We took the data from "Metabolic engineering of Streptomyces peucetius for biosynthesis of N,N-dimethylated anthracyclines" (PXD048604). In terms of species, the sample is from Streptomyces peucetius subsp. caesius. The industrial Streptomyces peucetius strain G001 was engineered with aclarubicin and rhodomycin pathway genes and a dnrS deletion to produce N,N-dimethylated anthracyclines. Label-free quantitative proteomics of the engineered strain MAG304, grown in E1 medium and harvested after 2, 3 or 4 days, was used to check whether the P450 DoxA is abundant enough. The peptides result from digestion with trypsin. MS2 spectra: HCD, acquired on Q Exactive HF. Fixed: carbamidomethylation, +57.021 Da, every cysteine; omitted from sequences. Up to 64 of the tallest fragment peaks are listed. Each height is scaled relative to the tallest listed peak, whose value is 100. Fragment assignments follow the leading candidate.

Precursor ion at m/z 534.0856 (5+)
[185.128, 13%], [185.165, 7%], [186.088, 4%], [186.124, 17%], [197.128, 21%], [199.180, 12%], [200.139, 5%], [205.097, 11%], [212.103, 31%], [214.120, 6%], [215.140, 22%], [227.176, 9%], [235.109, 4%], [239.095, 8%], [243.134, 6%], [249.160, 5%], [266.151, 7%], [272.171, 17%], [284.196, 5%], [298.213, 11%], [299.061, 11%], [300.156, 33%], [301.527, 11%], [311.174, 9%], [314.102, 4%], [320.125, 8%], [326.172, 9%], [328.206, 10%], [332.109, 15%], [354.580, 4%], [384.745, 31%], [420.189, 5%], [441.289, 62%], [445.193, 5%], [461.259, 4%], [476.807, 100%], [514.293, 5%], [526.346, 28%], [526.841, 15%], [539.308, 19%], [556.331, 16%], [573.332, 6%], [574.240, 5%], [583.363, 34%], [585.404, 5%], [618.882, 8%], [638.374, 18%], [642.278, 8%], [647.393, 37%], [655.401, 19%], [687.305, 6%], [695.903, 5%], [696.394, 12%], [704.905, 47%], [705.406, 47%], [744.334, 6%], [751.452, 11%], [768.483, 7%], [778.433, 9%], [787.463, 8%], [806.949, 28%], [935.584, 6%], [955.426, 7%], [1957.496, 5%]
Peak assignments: y2 +PR (272.17), y5 +GAR (556.33), y6 +V (655.40), y6++ (328.21), y7 +L (768.48), y7++ (384.75), y8++ +L (441.29), y9++ +A (476.81), y10++ +V (526.35), y11++ +N (583.36), y12++ +A (618.88), y13++ +G (647.39), y14++ +D (704.91), y15++ +F (778.43), y16++ +G (806.95), b3 +GIE (300.16), b5 +IT (514.29), b7 +DD (744.33), b9 +PN (955.43), y5-NH3 (539.31), y6-NH3 (638.37), y7-NH3 (751.45), y9-NH3 (935.58), y14-H2O++ (695.90), y14-NH3++ (696.39), int. AL (185.13), int. AN (186.09), int. NV-CO (186.12), int. IT-H2O (197.13), int. LL-CO (199.18), int. GF (205.10), int. PN (212.10), int. NV (214.12), int. IT (215.14), int. LL (227.18), int. IE (243.13), int. VAL (284.20), int. ALL (298.21), int. PNV (311.17), int. GFD (320.13), int. TDD (332.11), int. ITDD (445.19), y14++ isotope (705.41)
Ranked matches:
  GIEITDDPNVGFDGANVALLVGARPR (confident, 99%)
Modifications: none; Elemental formula: C116H188N34O38; Theoretical neutral mass: 2665.3824 Da; Share of listed intensity explained: 85%; Bond coverage: 17 of 25; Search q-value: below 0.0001; Organism: Streptomyces peucetius